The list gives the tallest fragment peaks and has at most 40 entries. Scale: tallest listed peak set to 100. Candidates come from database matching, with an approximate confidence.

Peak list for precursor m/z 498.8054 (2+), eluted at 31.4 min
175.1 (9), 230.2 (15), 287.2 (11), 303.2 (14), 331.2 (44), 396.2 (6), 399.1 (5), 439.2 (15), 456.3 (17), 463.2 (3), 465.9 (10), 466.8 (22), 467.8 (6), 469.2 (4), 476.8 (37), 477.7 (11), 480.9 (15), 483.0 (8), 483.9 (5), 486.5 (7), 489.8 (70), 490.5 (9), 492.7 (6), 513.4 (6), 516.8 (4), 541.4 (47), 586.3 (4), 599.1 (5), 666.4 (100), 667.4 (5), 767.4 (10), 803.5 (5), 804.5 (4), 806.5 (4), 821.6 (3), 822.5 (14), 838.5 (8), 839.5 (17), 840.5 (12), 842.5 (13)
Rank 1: (+229.16)-TPIPPSR [75%]
Measured neutral mass: 995.596 Da
Ion assignments: [(175.1, "y1"), (456.3, "y4"), (666.4, "y6"), (331.2, "b1"), (541.4, "b3"), (822.5, "b6"), (439.2, "y4-NH3"), (303.2, "a1"), (513.4, "a3"), (489.8, "prec-H2O²⁺"), (667.4, "y6+i")]

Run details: The sample originates from Homo sapiens. Conditions of this sample: fraction: 18. Proteolysis was carried out with trypsin. The peptide ions were fragmented by CID; the mass spectrometer was Orbitrap Fusion Lumos. The fragment scans are low resolution (about ±0.5 m/z).